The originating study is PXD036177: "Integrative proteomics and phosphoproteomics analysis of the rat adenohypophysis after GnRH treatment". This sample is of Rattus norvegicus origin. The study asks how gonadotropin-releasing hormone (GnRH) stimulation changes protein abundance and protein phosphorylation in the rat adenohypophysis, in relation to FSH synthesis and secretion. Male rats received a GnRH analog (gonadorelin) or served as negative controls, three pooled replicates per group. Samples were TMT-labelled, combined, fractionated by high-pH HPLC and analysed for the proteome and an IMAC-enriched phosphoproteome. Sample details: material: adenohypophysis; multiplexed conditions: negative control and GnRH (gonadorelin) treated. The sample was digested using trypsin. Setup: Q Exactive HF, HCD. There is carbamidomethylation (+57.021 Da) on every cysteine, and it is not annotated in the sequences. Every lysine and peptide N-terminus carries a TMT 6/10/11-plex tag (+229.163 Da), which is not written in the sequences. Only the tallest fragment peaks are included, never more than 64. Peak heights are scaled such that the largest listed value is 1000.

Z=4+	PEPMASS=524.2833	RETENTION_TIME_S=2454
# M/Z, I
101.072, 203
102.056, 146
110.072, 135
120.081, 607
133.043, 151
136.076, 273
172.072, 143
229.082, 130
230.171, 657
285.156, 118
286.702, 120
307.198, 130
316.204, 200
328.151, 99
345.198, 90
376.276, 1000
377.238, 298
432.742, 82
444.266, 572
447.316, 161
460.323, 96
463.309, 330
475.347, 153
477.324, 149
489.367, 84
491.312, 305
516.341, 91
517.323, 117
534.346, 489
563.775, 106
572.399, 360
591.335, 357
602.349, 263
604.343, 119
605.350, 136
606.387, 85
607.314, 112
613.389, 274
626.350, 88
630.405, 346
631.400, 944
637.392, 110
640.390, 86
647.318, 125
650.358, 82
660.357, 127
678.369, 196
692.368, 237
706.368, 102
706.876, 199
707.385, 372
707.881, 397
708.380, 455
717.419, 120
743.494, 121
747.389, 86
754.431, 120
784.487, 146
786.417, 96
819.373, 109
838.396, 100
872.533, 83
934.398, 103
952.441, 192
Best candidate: DVFSCNVGNLQPGTK (confident)
Formula: C85[13C]8H150N22[15N]2O28S
Matched intensity: 49%
Backbone bonds with an ion: 10 of 14
Order not shown by the fragments: V7-Q11
Peak assignments:
- 376.28: y1
- 477.32: y2
- 534.35: y3
- 631.40: y4
- 316.20: y4²⁺
- 345.20: b1
- 444.27: b2
- 591.34: b3
- 678.37: b4
- 838.40: b5
- 952.44: b6
- 516.34: y3-H2O
- 517.32: y3-NH3
- 613.39: y4-H2O
- 307.20: y4-H2O²⁺
- 660.36: b4-H2O
- 172.07: internal-GN
- 285.16: internal-GNL
- 101.07: imm. Q
- 120.08: imm. F
- 133.04: imm. C(cam)
- 230.17: tag ion